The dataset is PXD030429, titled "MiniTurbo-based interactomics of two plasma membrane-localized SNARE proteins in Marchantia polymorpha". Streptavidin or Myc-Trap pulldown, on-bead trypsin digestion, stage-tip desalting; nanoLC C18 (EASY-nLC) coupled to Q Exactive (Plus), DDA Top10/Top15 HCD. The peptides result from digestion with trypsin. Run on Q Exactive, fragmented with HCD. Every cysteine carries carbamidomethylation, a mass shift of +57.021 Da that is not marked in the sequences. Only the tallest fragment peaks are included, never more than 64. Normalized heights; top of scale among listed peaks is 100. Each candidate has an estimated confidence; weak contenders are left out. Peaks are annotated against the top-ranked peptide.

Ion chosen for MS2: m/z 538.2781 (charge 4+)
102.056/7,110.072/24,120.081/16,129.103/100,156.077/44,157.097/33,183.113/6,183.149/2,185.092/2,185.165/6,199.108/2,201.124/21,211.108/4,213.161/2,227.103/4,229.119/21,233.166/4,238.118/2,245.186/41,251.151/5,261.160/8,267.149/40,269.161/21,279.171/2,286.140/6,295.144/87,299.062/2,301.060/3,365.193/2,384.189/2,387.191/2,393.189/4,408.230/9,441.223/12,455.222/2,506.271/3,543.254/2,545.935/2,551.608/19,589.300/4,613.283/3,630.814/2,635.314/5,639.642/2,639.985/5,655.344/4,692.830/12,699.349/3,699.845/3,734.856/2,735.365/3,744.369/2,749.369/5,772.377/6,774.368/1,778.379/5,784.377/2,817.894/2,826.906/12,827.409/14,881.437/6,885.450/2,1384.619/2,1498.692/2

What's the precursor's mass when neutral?
The m/z less the proton mass (1.00728), all multiplied by 4, is 2149.083 Da.

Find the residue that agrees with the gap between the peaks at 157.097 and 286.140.
Between the peaks lies a gap of 129.043, matching glutamate (E), for which the residue mass is 129.043.

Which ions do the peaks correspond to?
156.077,y1
269.161,y2
384.189,y3
455.222,y4
655.344,y6
784.377,y7
881.437,y8
441.223,y8++
630.814,y11++
699.349,y12++
734.856,y13++
778.379,y14++
826.906,y15++
551.608,y15+++
589.300,y16+++
157.097,b2
286.140,b3
251.151,y2-H2O
817.894,y15-H2O++
129.103,a2
183.113,int SL-H2O
185.092,int PS
185.165,int VL-CO
199.108,int PE-CO
201.124,int SL
211.108,int VE-H2O
213.161,int VL
227.103,int PE
229.119,int VE
387.191,int SLAD
393.189,int PSAH
506.271,int PSAHI
613.283,int PESLAD
635.314,int PSAHIE
102.056,imm E
110.072,imm H
699.845,y12++ 13C
827.409,y15++ 13C

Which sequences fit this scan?
GVEVLPSAHIEHPESLADLH [0.99]

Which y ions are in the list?
y1, y2, y3, y4, y6, y7, y8, y11, y12, y13, y14, y15 and y16.

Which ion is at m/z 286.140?
m/z: 286.140 | Ion: b3 | Description: the first 3 residues (GVE), charge 1+